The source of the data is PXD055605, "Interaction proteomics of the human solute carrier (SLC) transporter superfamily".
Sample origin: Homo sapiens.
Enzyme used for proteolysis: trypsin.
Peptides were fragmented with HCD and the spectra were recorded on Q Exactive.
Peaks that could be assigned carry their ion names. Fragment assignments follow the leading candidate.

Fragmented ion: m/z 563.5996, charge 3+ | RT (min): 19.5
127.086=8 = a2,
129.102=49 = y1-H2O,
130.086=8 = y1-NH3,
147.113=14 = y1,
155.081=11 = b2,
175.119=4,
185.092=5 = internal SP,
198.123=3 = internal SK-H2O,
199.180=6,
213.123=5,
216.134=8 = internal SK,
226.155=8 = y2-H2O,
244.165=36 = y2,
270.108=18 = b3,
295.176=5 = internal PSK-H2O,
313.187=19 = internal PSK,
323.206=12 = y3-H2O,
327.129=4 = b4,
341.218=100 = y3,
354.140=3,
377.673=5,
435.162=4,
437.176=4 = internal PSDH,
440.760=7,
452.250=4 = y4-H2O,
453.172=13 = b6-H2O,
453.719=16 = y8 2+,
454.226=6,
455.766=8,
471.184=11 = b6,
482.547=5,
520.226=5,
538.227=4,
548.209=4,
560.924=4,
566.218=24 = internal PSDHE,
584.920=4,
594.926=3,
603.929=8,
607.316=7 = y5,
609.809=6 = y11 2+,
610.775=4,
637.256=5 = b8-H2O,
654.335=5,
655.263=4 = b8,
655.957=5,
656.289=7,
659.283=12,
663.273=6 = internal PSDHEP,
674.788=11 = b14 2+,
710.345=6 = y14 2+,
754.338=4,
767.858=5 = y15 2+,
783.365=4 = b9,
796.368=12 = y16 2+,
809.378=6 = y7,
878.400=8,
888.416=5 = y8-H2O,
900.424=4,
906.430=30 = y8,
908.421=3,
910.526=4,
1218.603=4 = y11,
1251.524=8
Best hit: PGDGGSPSKPSDHEPPK (0.99)
Modified residues: none | Chemical formula: C71H109N21O27 | Precursor mass error: -1.9 ppm | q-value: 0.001 | Organism: Homo sapiens | Observed mass: 1687.777 Da